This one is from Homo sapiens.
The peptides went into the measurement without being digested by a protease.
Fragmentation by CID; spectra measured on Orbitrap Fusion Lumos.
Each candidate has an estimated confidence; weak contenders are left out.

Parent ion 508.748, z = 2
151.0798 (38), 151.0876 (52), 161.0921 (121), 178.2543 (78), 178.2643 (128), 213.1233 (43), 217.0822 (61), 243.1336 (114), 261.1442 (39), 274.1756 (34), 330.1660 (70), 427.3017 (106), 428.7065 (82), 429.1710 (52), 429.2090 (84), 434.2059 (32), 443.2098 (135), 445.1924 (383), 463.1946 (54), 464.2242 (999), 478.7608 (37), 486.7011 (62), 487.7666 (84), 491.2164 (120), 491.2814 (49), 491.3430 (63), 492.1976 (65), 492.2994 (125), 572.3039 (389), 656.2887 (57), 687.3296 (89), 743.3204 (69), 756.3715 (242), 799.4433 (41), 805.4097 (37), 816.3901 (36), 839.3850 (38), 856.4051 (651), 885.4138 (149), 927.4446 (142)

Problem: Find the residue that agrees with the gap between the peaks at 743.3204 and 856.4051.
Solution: The residue matching the gap of 113.0847 is leucine or isoleucine (L/I), residue mass 113.0841.

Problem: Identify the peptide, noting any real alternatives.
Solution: SEIDPNSIAA [0.99]

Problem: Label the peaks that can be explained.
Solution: 856.41: b8, 572.30: y6, 445.19: b4, 927.44: b9, 161.09: y2, 243.13: internal-EI, 687.33: y7, 330.17: b3, 743.32: b7, 217.08: b2, 656.29: b6, 839.39: b8-17, 274.18: y3

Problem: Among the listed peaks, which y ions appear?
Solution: y2, y3, y6 and y7.

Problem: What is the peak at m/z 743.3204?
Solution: The peak at m/z 743.3204 is assigned to b7, which represents the first 7 residues (SEIDPNS), charge 1+.